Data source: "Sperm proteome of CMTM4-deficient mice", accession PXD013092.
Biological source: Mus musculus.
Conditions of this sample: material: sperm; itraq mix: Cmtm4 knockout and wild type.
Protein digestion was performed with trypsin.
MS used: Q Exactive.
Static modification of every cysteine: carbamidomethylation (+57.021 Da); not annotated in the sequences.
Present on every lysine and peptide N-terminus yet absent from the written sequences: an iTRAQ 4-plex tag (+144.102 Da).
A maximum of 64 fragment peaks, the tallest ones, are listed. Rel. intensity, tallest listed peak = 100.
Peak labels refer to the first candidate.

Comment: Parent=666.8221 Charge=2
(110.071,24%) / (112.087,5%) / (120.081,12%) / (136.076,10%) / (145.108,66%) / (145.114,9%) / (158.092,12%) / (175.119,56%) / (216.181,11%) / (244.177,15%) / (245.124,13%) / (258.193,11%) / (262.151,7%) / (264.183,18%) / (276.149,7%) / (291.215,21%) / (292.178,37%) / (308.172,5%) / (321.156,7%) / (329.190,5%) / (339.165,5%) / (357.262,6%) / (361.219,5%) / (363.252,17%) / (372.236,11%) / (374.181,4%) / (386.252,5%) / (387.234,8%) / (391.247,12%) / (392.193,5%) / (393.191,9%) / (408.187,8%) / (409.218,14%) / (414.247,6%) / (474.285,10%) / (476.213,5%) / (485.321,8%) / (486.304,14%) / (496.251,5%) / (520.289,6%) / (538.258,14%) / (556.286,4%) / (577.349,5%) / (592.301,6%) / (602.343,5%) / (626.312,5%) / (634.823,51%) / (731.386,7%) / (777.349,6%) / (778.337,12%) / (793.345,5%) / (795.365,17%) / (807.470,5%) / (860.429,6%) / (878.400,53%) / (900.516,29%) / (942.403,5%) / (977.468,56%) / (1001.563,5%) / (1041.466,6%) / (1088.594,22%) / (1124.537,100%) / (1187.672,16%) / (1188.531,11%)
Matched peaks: y1 +R (175.119), y2 +S (262.151), y3 +F (409.218), y4 +E (538.258), y6 +QE (795.365), y7 +M[Oxidation] (942.403), y8 +V (1041.466), b1 +F (292.178), b2 +V (391.247), y1-NH3 (158.092), y2-NH3 (245.124), y3-NH3 (392.193), y6-H2O (777.349), y6-NH3 (778.337), y7-CH4SO (878.400), y8-CH4SO (977.468), b3-CH4SO (474.285), b4-CH4SO (602.343), b5-CH4SO (731.386), b6-CH4SO (860.429), a1 (264.183), a2 (363.252), prec-CH4SO++ (634.823), R-NH3 immonium (112.087), F immonium (120.081), tag ion (145.108)
Ranked matches:
  FVM[Oxidation]QEEFSR	0.99
Modifications: oxidation on M3
Elemental formula: C56[13C]3H89N14[15N]O18S
Theoretical neutral mass: 1331.6302 Da
Error: -0.4 ppm
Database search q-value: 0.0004
Neutral mass: 1331.630 Da